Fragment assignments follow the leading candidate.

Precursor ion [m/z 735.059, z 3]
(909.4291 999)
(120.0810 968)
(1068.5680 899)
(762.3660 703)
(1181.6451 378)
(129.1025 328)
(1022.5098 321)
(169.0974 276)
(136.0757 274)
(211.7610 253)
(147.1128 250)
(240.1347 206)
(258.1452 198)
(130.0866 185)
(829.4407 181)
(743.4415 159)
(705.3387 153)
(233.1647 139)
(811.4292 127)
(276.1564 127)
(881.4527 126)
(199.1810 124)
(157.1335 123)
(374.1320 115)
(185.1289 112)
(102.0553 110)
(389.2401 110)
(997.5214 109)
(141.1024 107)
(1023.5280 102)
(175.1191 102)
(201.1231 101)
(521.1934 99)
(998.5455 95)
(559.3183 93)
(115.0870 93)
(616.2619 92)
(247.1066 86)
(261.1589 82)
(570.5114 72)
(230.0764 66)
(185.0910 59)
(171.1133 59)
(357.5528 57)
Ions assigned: 909.43 = y(8), 120.08 = immonium F, 1068.57 = b(12), 762.37 = y(7), 1181.65 = b(13), 129.10 = y(1)-18, 1022.51 = y(9), 169.10 = internal-PA, 147.11 = y(1), 240.13 = internal-PAA, 258.15 = y(2)-18, 130.09 = y(1)-17, 829.44 = b(9), 705.34 = y(6), 233.16 = internal-LF-28, 811.43 = b(9)-18, 276.16 = y(2), 157.13 = internal-AL-28, 374.13 = internal-GSND, 185.13 = internal-AL, 102.06 = immonium E, 389.24 = y(3), 997.52 = b(11), 141.10 = internal-PA-28, 261.16 = internal-LF, 230.08 = internal-ND, 185.09 = internal-SP, 171.11 = internal-LG
Likeliest peptide: KLDGALGSSPAAILFGSNDLEK
Probability correct: 0.90
Theoretical neutral mass: 2202.1532 Da | Share of listed intensity explained: 80% | Backbone bonds with an ion: 10 of 21 | Protein: Outer-membrane lipoprotein carrier protein (lolA, Q0KDL8) | Protein positions: 107-128 | Measured neutral mass: 2202.155 Da | Order not fixed by the main ion series: K1-S9, P10-A11, S17-D19

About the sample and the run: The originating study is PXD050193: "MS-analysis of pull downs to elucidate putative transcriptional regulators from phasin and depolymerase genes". The sample was taken from Cupriavidus necator H16. Experimental condition: strain: Re2058/pCB113 (derived from H16); material: promoter pull-down eluate from crude protein extract; medium: mineral salts medium with canola oil and urea; treatment: promoter DNA pull-down. The digesting enzyme was trypsin. The data come from Q Exactive HF. Processing: isotope clusters collapsed and converted to charge 1; other peaks left as measured.